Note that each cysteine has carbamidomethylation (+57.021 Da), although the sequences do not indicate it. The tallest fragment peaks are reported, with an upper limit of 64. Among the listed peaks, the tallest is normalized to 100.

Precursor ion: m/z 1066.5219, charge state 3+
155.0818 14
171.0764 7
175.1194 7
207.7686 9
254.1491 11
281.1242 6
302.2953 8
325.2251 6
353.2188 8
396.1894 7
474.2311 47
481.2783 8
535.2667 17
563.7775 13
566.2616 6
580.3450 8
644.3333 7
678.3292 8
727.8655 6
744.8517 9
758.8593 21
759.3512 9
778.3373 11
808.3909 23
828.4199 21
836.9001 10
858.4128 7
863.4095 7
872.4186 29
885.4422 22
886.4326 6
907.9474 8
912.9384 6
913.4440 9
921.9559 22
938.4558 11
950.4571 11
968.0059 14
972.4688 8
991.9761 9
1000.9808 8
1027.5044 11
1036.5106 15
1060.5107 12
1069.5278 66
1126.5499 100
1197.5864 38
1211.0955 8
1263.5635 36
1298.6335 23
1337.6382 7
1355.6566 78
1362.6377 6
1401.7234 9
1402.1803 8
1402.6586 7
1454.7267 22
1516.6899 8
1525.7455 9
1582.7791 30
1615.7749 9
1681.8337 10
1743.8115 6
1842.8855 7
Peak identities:
mz,ion
175.1194,y1 +R
474.2311,y4 +P[+15.9949]GE
644.3333,y6 +GL
828.4199,y8 +PS
885.4422,y9 +G
972.4688,y10 +S
1069.5278,y11 +P
535.2667,y11(2+)
1126.5499,y12 +G
563.7775,y12(2+)
1197.5864,y13 +A
1298.6335,y14 +T
1355.6566,y15 +G
678.3292,y15(2+)
1454.7267,y16 +V
727.8655,y16(2+)
1525.7455,y17 +A
1582.7791,y18 +G
1681.8337,y19 +V
968.0059,y22(2+) +PGV
155.0818,b2 +GP
396.1894,b5 +SGP
566.2616,b7 +P[+15.9949]G
778.3373,b9 +PD
1263.5635,b14
1516.6899,b17 +PGV
758.8593,b17(2+)
1615.7749,b18 +V
808.3909,b18(2+)
836.9001,b19(2+) +G
1743.8115,b20 +A
872.4186,b20(2+)
1842.8855,b21 +V
921.9559,b21(2+)
950.4571,b22(2+) +G
1000.9808,b23(2+) +T
1036.5106,b24(2+) +A
1337.6382,y15-H2O
281.1242,b4-H2O
863.4095,b20-H2O(2+)
912.9384,b21-H2O(2+)
913.4440,b21-NH3(2+)
991.9761,b23-H2O(2+)
1027.5044,b24-H2O(2+)
1060.5107,parent-H2O(3+)
171.0764,internal-P[+15.9949]G
254.1491,internal-PGV
353.2188,internal-PGVV
481.2783,internal-PGVVGA
Hits:
#1 GPSGPP[+15.9949]GPDGNKGEPGVVGAVGTAGPSGPSGLP[+15.9949]GER, probability 70%

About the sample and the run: Sample source (organism): Homo sapiens. Protein cleavage by trypsin. Spectra were recorded on Q Exactive HF using HCD fragmentation.